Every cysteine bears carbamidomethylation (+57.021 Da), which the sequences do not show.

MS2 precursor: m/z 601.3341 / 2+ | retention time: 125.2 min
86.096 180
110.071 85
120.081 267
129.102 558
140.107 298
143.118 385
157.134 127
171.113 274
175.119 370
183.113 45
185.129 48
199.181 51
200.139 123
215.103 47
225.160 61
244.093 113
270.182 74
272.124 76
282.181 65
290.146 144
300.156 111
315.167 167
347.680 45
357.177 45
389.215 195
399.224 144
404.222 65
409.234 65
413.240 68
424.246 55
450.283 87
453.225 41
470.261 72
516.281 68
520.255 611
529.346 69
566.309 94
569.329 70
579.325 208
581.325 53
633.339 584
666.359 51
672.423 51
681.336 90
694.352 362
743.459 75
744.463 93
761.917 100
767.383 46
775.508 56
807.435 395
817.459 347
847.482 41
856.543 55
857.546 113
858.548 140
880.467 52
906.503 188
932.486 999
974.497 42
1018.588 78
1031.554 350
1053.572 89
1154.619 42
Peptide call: GLVDK(+56.03)IMVDR
Posterior probability: 90%
Formula: C52H92N14O16S
Intensity explained: 50%
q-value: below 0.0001
Neutral mass: 1200.654 Da
Order not shown by the fragments: G1-L2
Matched peaks: {"86.096": "immonium L/I", "143.118": "a2", "171.113": "b2", "175.119": "y1", "215.103": "internal VD", "270.182": "b3", "290.146": "y2", "300.156": "internal DK(+56.03)", "389.215": "y3", "399.224": "internal VDK(+56.03)", "409.234": "y6²⁺", "413.240": "internal DK(+56.03)I", "516.281": "y8²⁺", "520.255": "y4", "569.329": "b5", "633.339": "y5", "817.459": "y6", "932.486": "y7", "1031.554": "y8"}

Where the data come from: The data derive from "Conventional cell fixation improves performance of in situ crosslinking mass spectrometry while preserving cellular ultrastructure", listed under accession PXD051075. The study covers Escherichia coli and Homo sapiens. Recorded for this sample: strain: A549; material: cells; treatment: no fixation; dose: 1 mM labeling reagent; time: 30 min labeling; medium: Ham's F-12K with 10% FBS. Proteins were digested with trypsin. The instrument in this experiment was Orbitrap Eclipse; ions were fragmented by HCD.